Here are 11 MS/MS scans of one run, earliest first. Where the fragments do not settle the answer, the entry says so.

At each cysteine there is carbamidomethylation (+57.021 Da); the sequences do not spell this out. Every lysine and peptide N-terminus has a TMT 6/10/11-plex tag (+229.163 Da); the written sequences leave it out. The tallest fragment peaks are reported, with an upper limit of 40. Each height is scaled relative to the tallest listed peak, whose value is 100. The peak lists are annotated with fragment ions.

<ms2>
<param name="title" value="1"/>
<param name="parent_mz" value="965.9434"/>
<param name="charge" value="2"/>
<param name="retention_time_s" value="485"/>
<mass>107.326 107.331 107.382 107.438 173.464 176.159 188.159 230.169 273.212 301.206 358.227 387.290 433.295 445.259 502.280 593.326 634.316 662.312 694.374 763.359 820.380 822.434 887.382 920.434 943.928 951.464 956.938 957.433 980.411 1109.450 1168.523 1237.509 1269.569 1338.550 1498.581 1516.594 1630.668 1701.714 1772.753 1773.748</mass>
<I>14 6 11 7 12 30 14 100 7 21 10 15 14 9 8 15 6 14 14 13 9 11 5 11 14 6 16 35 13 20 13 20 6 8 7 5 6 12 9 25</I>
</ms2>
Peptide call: no confident match

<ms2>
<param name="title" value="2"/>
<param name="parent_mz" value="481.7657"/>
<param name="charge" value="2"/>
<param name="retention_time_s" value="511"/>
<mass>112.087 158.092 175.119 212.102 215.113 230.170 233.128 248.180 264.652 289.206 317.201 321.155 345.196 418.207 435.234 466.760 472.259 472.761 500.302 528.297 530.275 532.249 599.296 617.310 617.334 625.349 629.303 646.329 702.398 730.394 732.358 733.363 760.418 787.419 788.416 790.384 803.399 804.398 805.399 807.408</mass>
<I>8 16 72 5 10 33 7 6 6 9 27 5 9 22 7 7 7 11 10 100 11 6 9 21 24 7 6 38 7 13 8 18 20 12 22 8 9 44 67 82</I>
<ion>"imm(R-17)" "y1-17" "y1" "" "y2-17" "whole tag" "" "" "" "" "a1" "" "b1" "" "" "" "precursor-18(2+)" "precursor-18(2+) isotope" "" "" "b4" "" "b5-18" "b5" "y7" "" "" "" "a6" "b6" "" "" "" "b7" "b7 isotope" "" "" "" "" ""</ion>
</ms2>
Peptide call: DGGASLGR picked at isotope +1
Confidence: 99%
Could also be: none
Modifications: only the fixed ones; Chemical formula: C36[13C]4H69N12[15N]O14; Protein: Xylulose kinase (CTHT_0022560, G0S4E8)

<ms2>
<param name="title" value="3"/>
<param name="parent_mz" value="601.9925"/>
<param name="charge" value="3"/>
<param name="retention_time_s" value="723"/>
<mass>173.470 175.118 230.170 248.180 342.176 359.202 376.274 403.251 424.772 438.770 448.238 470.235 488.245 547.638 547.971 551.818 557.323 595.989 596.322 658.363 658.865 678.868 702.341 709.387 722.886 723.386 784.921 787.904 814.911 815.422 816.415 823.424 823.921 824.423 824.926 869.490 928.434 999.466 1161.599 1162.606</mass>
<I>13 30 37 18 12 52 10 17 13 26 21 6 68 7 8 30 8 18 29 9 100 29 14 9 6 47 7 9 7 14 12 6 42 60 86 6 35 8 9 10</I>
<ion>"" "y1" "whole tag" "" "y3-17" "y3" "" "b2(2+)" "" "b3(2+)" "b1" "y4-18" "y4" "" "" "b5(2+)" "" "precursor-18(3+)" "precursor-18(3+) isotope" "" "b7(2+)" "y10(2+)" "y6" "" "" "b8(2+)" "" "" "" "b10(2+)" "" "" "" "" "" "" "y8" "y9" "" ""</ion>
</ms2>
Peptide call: W[+31.9898]KAPEVDEPSR
Confidence: 90%
Could also be: none
Modifications: dioxidation on W1; Chemical formula: C74[13C]8H128N18[15N]2O25; Precursor mass error: -0.7 ppm; Protein: MICOS complex subunit MIC60 (CTHT_0073820, G0SHY5)

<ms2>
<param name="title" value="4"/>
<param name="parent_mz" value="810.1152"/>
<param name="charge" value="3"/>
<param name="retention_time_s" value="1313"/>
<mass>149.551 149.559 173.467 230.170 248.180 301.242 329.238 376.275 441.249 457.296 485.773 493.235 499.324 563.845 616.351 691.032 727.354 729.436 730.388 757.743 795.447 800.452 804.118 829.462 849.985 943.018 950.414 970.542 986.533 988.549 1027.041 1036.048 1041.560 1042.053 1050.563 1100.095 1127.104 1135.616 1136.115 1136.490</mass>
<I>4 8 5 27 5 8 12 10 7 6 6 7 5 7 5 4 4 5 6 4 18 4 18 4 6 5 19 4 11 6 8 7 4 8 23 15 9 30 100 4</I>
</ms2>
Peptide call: no peptide assigned

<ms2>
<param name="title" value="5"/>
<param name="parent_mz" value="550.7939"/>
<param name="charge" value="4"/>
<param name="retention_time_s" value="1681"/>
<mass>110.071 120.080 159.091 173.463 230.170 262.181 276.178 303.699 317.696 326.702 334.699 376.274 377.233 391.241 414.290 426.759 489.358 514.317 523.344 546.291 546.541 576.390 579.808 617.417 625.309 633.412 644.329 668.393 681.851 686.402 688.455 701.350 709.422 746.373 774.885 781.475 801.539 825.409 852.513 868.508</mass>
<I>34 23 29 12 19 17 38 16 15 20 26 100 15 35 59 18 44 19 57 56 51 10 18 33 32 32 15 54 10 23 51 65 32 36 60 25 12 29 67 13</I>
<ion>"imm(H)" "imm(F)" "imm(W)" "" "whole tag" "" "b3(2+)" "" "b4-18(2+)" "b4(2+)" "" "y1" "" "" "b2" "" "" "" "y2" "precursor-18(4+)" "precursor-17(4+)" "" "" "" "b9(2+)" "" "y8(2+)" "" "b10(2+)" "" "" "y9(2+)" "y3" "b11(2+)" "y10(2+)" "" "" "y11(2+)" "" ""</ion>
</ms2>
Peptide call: LAHTFNEGQIEWFK with a sodium ion in place of a proton (+21.982 Da); the site is not settled
Confidence: 90%
Could also be: none
Protein: Aconitate hydratase, mitochondrial (CTHT_0048840, G0SB45)

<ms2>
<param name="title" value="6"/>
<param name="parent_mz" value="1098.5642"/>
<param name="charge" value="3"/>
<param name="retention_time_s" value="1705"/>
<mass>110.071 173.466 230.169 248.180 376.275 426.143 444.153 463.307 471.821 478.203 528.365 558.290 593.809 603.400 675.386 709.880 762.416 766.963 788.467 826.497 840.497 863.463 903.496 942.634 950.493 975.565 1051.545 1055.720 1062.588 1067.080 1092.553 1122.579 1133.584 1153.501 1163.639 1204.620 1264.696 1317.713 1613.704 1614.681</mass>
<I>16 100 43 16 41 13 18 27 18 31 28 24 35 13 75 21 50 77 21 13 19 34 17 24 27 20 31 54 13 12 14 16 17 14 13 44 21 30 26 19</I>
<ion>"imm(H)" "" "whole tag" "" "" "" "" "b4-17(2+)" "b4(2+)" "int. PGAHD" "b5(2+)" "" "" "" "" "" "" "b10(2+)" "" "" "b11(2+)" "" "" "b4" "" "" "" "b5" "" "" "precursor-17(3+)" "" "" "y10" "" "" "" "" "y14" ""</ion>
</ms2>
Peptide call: LKELIPGAHDFPSFEANASCQFEAR picked at isotope +1
Confidence: 60%
Could also be: other, 40%

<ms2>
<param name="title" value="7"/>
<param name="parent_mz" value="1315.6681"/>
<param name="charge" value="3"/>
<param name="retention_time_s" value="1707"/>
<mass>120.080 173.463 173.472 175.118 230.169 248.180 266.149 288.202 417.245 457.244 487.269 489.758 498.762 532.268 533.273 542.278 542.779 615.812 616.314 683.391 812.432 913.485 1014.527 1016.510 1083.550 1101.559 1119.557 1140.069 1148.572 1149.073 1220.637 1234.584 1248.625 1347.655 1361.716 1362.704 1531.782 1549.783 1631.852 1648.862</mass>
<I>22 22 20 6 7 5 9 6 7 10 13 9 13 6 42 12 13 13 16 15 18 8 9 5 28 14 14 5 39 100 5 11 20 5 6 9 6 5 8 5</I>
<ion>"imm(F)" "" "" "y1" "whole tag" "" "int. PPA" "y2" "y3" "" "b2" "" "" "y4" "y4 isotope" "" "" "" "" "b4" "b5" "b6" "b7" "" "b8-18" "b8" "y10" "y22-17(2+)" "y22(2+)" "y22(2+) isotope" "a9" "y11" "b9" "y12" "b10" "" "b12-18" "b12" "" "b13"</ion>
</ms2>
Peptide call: QEPVETTSFISTVPPAPTQQSAAIDSSQATIDELR picked at isotope +1
Confidence: 98%
Could also be: none
Modifications: only the fixed ones; Chemical formula: C167[13C]4H276N43[15N]O62; Protein: Putative VAMP-associated protein (CTHT_0063680, G0SEG6)

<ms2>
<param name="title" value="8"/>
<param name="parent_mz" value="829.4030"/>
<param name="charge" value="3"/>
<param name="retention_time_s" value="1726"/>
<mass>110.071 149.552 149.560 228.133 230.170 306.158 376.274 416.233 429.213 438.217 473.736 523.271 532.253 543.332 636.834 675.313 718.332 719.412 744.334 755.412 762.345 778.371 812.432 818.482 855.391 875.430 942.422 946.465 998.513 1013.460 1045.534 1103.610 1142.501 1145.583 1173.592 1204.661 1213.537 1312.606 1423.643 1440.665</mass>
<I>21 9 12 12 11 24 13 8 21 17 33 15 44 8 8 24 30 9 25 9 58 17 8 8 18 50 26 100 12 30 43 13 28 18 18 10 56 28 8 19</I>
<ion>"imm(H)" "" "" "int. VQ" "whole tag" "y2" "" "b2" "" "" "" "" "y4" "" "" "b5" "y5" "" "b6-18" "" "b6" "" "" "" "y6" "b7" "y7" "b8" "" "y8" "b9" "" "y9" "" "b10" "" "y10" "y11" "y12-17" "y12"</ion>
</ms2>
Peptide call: ADGSDSLAVQVAEASHWPEMR picked at isotope +1
Confidence: 99%
Could also be: none
Modifications: only the fixed ones; Chemical formula: C103[13C]4H166N29[15N]O36S; Protein: Diphosphomevalonate decarboxylase (CTHT_0020910, G0S3G3)

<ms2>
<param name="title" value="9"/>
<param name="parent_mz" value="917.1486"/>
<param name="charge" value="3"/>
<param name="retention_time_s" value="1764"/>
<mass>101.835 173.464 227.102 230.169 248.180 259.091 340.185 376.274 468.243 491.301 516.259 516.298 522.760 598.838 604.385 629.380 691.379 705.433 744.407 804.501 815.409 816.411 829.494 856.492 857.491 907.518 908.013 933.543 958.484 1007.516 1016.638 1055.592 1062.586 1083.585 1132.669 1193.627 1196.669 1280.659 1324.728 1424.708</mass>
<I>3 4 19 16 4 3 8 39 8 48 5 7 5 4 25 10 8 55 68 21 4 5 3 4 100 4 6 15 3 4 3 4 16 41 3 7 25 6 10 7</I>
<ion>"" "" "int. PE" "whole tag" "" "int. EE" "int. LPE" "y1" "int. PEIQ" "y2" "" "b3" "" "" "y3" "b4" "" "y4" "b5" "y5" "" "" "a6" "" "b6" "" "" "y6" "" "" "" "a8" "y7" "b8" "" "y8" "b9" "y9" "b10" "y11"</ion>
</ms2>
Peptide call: SQALDLPEIQGSSMEEVTIDK picked at isotope +1
Confidence: 99%
Could also be: none
Modifications: only the fixed ones; Chemical formula: C112[13C]8H200N26[15N]2O42S; Protein: Inosine triphosphate pyrophosphatase (CTHT_0028050, G0S7G4)

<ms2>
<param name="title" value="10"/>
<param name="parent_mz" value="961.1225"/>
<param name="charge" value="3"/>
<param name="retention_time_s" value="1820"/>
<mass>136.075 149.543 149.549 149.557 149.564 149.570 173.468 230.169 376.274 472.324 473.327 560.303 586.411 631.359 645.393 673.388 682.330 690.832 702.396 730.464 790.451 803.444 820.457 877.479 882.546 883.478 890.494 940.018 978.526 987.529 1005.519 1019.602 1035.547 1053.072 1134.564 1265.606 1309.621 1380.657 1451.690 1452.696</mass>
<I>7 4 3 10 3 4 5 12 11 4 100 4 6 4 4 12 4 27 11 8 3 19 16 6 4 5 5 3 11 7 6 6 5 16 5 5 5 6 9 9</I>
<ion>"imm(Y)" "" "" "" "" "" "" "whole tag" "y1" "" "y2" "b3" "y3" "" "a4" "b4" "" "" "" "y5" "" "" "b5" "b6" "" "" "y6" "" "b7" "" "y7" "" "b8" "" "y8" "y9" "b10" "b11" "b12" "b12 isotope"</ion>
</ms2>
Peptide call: IGCIFGTGCNAAYMEDCGSIPK picked at isotope +2
Confidence: 99%
Could also be: none
Modifications: only the fixed ones; Chemical formula: C117[13C]8H197N29[15N]2O38S4; Protein: Phosphotransferase (CTHT_0057190, G0SCG9)

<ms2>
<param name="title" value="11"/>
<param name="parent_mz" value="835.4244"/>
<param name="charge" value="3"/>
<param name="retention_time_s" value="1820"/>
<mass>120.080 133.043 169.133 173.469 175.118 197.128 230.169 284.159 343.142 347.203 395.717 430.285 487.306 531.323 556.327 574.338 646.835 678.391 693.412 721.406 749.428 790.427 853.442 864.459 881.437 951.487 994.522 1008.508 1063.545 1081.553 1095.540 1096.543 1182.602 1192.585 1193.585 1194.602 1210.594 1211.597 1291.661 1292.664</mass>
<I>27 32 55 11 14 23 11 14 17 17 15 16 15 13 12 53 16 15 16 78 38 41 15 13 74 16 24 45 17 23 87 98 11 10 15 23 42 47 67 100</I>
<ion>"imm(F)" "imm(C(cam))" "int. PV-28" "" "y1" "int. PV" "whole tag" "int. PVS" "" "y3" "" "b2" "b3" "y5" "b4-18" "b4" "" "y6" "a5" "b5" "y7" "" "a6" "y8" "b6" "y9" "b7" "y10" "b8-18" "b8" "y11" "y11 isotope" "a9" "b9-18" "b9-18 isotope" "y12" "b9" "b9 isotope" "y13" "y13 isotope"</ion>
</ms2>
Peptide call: TVGSFCLSEPVSGSDAFALATR picked at isotope +3
Confidence: 99%
Could also be: none
Modifications: only the fixed ones; Chemical formula: C106[13C]4H174N27[15N]O36S; Protein: Short/branched chain specific acyl-CoA dehydrogenase, mitochondrial (CTHT_0037110, G0S7P9)

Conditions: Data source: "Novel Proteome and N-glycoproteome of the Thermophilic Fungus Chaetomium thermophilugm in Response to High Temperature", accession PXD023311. organism=Thermochaetoides thermophila. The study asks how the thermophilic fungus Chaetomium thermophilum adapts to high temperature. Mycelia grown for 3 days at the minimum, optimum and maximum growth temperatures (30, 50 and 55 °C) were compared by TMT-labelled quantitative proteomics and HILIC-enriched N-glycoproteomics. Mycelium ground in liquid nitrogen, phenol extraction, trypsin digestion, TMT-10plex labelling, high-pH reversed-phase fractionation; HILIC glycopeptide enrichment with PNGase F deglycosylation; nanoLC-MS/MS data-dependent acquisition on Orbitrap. Experimental condition: strain: CGMCC 3.17990; material: mycelium; medium: CCM medium; time: 3 days growth; temperature: 30, 50 and 55 °C mixed in one TMT set; fraction: 10. Digestion protease: trypsin. The instrument was Q Exactive Plus, and the fragmentation method was HCD.